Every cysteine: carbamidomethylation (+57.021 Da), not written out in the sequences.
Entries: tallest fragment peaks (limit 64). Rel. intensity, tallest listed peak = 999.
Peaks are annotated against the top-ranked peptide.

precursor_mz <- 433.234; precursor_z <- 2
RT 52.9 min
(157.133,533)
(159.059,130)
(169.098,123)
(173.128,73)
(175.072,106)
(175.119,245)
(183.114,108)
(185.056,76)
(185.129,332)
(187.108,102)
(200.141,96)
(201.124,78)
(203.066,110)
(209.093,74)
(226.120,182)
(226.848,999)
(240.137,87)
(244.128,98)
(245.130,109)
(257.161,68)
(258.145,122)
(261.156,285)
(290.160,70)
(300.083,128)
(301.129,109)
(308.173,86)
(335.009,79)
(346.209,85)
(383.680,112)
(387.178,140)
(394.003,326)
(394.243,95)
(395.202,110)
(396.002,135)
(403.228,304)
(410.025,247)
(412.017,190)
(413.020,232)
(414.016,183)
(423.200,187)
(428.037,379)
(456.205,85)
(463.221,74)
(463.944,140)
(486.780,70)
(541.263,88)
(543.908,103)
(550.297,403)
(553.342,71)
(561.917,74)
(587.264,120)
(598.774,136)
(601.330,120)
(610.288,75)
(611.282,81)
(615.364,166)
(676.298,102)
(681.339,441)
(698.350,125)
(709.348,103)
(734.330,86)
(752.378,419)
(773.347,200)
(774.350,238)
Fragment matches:
* 157.133 = a2
* 681.339 = y6
* 752.378 = y7
* 550.297 = y5
* 185.129 = b2
* 403.228 = y4
* 258.145 = y2-17
* 346.209 = y3
* 257.161 = y2-18
First choice: LAMFGAQK - almost certain
Modified residues: none
Elemental formula: C39H64N10O10S
Calculated mass: 864.4528 Da
Bonds covered: 5 of 7
Protein's organism: Escherichia coli
Measured neutral mass: 864.453 Da
Order not shown by the fragments: A6-K8

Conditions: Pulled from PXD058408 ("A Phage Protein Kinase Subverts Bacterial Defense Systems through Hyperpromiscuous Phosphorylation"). Sample organism: Escherichia coli. Proteolysis was carried out with trypsin. Fragmentation type: HCD.